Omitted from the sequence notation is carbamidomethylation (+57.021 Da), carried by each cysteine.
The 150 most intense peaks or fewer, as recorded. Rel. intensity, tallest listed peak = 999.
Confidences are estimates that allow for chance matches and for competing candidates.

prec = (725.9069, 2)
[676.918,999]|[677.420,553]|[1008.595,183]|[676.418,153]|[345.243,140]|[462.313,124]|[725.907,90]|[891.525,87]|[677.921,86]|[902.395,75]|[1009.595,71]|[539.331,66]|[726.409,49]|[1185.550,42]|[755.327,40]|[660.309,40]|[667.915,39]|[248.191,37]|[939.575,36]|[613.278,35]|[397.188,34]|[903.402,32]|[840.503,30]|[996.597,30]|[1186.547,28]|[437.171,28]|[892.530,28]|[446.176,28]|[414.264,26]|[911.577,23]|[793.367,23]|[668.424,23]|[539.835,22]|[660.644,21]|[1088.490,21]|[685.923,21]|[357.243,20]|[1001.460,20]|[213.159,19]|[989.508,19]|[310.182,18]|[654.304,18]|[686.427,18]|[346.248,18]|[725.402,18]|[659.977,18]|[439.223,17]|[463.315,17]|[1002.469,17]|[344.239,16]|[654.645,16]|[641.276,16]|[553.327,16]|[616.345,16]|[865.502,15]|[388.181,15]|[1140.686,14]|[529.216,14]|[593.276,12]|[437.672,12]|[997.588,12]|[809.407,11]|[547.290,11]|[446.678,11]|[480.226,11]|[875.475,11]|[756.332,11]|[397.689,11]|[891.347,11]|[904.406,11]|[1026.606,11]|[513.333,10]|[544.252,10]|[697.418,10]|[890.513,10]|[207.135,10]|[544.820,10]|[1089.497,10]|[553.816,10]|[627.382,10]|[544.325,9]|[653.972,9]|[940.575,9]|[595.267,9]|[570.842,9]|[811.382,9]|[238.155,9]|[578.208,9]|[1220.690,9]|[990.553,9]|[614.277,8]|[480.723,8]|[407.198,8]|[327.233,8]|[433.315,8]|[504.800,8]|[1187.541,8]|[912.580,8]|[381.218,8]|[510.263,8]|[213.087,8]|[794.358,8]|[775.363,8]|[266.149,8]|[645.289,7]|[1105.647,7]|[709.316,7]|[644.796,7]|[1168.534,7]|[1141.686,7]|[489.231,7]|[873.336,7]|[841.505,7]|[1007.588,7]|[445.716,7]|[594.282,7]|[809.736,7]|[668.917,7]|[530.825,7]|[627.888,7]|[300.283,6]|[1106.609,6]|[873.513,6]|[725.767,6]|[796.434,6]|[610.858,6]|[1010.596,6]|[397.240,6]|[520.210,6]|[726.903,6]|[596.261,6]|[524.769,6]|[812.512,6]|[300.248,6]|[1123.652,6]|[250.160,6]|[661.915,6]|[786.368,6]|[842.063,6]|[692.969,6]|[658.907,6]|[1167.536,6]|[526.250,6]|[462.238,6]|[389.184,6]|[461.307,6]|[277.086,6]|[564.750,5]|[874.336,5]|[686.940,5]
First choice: VISR[Label:13C(6)]PPPSVS[Phospho]PPK[Label:2H(4)]
Confidence in the match: high
Other contenders: none in contention
Monoisotopic mass: 1449.7990 Da
Error: +0.2 ppm
Source protein: Lysine-specific demethylase 2B (KDM2B, Q8NHM5)
Position in protein: 1022-1034
Organism: Homo sapiens
Order taken from the database: V1-I2, S3-R4, P5-S8, P12-K13
Fragment annotation: 676.918 precursor-H3PO4++, 677.420 precursor-H3PO4++ 13C, 1008.595 b10-H3PO4, 345.243 y3, 462.313 b4, 725.907 precursor++, 891.525 y9-H3PO4, 677.921 precursor-H3PO4++ 13C2, 1009.595 b10-H3PO4 13C, 726.409 precursor++ 13C, 248.191 y2, 939.575 b9, 840.503 b8, 892.530 y9-H3PO4 13C, 414.264 y4-H3PO4, 911.577 a9, 213.159 b2, 989.508 y9, 346.248 y3 13C, 463.315 b4 13C, 553.327 b11-H3PO4++, 1140.686 y11-H3PO4, 513.333 y5-H3PO4, 697.418 y7-H3PO4, 627.382 y12-H3PO4++, 940.575 b9 13C, 570.842 y11-H3PO4++, 327.233 y3-H2O, 504.800 b10-H3PO4++, 912.580 a9 13C, 1105.647 b11-H3PO4, 1141.686 y11-H3PO4 13C, 841.505 b8 13C, 627.888 y12-H3PO4++ 13C, 1010.596 b10-H3PO4 13C2, 812.512 a8, 250.160 internal SR[Label:13C(6)]

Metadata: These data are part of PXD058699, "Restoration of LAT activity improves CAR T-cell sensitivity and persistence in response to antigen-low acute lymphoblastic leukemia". The sample was obtained from Homo sapiens. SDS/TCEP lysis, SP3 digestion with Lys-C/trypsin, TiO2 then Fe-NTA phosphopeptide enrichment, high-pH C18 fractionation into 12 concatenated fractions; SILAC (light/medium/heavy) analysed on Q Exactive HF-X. The sample: strain: Jurkat (CD22BBz CAR clone) co-incubated with NALM6; material: cells; time: 15 min co-incubation; extract: phosphopeptides (TiO2 and Fe-NTA enrichment); fraction: high pH fraction 5. Proteolysis: trypsin. Mass spectrometer: Q Exactive HF-X. Fragmentation method: HCD.